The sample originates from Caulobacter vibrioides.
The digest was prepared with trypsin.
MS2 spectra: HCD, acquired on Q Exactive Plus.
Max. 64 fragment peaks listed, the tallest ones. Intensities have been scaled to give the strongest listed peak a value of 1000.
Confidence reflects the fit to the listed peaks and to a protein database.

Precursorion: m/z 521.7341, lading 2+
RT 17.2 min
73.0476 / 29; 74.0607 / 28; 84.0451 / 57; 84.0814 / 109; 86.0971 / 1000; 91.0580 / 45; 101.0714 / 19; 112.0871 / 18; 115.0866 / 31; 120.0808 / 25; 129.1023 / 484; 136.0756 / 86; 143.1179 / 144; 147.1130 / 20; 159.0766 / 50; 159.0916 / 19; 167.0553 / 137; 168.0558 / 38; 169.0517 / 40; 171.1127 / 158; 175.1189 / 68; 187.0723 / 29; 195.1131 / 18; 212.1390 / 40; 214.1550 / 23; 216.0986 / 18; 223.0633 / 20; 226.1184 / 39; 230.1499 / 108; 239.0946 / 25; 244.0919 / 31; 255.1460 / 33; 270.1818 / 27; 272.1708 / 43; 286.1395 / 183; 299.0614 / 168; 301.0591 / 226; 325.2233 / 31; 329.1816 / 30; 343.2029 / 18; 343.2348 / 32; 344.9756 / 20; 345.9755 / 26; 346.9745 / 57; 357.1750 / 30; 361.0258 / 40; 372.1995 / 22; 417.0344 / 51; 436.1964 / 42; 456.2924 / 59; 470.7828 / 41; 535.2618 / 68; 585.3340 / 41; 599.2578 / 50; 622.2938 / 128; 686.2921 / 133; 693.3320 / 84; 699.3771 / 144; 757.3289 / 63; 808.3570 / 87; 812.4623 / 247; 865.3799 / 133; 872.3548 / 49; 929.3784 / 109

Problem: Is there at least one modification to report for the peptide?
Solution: Yes, modified as follows: oxidation on M8.

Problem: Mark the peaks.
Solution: 175.1189 -> y1 | 436.1964 -> y3 | 599.2578 -> y4 | 686.2921 -> y5 | 757.3289 -> y6 | 872.3548 -> y7 | 929.3784 -> y8 | 171.1127 -> b2 | 286.1395 -> b3 | 357.1750 -> b4 | 372.1995 -> y3-64 | 535.2618 -> y4-64 | 622.2938 -> y5-64 | 693.3320 -> y6-64 | 808.3570 -> y7-64 | 865.3799 -> y8-64 | 143.1179 -> a2 | 329.1816 -> a4 | 244.0919 -> int GDA | 86.0971 -> imm L/I | 112.0871 -> imm R-17 | 136.0756 -> imm Y

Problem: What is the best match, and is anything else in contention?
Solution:
  LGDASYNM[+15.9949]R, 99%
Another precursor seems to contribute: TKLNELAPR/2 at m/z 521.31, with 230.1499 -> b2 | 272.1708 -> y2 | 343.2348 -> b3 | 456.2924 -> y4 | 585.3340 -> y5 | 699.3771 -> y6 | 812.4623 -> y7